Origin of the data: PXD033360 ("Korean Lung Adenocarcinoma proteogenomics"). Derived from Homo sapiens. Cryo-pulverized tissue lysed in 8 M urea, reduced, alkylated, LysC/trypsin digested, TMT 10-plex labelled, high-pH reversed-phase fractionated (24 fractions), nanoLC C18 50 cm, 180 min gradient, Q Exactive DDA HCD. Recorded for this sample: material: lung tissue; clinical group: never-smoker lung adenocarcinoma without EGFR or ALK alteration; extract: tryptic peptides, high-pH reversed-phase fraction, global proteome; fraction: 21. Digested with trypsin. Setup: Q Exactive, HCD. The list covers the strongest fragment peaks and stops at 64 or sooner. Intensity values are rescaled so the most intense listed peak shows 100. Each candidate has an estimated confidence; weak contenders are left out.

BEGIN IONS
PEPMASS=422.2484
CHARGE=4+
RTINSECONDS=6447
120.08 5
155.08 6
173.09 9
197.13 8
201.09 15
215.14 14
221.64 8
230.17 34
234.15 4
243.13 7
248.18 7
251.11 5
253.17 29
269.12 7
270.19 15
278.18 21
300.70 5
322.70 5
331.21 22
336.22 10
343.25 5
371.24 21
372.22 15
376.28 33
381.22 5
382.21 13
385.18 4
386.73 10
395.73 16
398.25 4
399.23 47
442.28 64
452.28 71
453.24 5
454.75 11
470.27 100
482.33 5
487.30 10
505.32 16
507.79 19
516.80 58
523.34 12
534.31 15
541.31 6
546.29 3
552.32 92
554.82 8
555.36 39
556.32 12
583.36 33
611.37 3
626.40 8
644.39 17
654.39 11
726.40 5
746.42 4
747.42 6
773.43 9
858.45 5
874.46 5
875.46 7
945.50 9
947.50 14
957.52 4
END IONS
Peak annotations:
y_1	376.28
y_2	505.32
y_2²⁺	253.17
y_3²⁺	331.21
y_4²⁺	395.73
y_5²⁺	452.28
y_6²⁺	516.80
y_7²⁺	552.32
b_2	270.19
b_3	399.23
b_4	470.27
b_5	583.36
b_6	654.39
y_2-H2O	487.30
y_3-NH3	644.39
y_3-NH3²⁺	322.70
y_4-NH3	773.43
y_4-H2O²⁺	386.73
y_6-H2O²⁺	507.79
b_3-H2O	381.22
b_3-NH3	382.21
b_4-NH3	453.24
a_3	371.24
a_4	442.28
a_5	555.36
a_6	626.40
internal EA-CO	173.09
internal EA	201.09
internal EL-CO	215.14
internal EL	243.13
whole tag	230.17
Putative peptide: LREAIAELEREK[TMT6plex] - secure
Elemental formula: C70[13C]4H129N20[15N]O23
Bonds covered: 10 of 11
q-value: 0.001
Protein match: Plectin (PLEC, Q15149)
Residues whose order the peaks leave open: L1-R2